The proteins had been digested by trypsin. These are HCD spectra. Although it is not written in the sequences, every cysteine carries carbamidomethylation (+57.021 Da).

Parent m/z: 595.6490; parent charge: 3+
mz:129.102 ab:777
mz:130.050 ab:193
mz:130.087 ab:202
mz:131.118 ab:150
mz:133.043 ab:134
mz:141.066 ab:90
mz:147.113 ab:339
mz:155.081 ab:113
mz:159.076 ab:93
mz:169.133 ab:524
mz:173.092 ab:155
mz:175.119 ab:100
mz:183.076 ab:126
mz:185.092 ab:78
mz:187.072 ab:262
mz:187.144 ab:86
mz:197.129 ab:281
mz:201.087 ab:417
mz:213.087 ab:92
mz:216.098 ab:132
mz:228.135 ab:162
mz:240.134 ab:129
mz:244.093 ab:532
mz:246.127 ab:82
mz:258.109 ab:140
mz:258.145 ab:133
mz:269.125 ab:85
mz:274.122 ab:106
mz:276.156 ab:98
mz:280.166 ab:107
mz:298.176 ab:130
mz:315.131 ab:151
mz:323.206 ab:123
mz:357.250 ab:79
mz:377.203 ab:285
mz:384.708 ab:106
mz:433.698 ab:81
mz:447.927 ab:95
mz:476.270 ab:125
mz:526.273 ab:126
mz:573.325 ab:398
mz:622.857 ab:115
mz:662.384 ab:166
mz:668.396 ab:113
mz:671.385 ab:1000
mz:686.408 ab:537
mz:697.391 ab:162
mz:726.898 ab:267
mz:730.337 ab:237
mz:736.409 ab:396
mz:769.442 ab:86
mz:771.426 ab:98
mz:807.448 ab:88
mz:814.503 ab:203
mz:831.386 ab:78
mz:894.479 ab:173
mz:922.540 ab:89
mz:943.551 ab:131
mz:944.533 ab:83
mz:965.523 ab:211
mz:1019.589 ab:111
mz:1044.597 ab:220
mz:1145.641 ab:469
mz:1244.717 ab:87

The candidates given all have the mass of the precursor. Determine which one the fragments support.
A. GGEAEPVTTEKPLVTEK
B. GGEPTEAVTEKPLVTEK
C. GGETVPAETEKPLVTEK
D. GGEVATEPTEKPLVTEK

Best fit: A

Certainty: 0.99
Annotation:
* 129.102 = y1-H2O
* 130.087 = y1-NH3
* 147.113 = y1
* 159.076 = internal-GE-CO
* 169.133 = internal-PV-CO
* 173.092 = internal-EA-CO
* 183.076 = internal-EA-H2O
* 187.072 = internal-GE
* 197.129 = internal-PV
* 201.087 = internal-EA
* 216.098 = a3
* 244.093 = b3
* 258.109 = internal-GEA
* 258.145 = y2-H2O
* 276.156 = y2
* 280.166 = internal-PVT-H2O
* 298.176 = internal-PVT
* 315.131 = b4
* 377.203 = y3
* 476.270 = y4
* 573.325 = y10++
* 622.857 = y11++
* 662.384 = y12-H2O++
* 668.396 = y6-H2O
* 671.385 = y12++
* 686.408 = y6
* 726.898 = y13-H2O++
* 771.426 = y14++
* 814.503 = y7
* 943.551 = y8
* 1044.597 = y9
* 1145.641 = y10
* 1244.717 = y11